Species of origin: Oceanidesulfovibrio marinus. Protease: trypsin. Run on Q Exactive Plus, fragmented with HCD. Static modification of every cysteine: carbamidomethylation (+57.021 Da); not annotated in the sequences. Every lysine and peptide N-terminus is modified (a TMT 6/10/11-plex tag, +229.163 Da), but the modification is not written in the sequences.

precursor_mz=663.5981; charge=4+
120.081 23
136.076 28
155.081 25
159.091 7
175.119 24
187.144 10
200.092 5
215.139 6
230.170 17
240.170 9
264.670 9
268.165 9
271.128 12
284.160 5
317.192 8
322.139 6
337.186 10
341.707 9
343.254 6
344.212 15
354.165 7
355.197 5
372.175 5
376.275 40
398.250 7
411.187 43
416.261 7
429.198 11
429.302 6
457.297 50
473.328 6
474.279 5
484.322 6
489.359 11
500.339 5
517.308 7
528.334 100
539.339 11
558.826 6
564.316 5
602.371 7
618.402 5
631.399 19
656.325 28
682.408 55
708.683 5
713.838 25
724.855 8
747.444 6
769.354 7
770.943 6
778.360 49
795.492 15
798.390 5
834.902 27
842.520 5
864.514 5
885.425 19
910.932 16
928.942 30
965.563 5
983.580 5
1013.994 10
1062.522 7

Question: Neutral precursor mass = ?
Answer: 2650.363 Da, which is the difference m/z − 1.00728 multiplied by 4.

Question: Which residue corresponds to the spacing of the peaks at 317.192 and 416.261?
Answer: The match is valine (V): gap 99.069, residue mass 99.068.

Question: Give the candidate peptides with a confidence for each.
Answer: NLAPGLSTLEDFNRDDFTVAAR (confidence 0.99)

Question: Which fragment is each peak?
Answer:
immonium F 120.081
int PG 155.081
y1 175.119
int TL-CO 187.144
int TL 215.139
tag ion 230.170
int PGL 268.165
y3 317.192
b1 344.212
int PGLS 355.197
y4-H2O 398.250
y4 416.261
a2 429.302
b2 457.297
a3 500.339
y5 517.308
b3 528.334
y11++ 656.325
b5 682.408
y19+++ 708.683
y12++ 713.838
y13-H2O++ 769.354
y13++ 778.360
b6 795.492
y14++ 834.902
b7-H2O 864.514
y15++ 885.425
y16++ 928.942
b8-H2O 965.563
b8 983.580
y18++ 1013.994
y19++ 1062.522

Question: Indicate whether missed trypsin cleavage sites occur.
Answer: No cut occurred after R14, so the count is 1.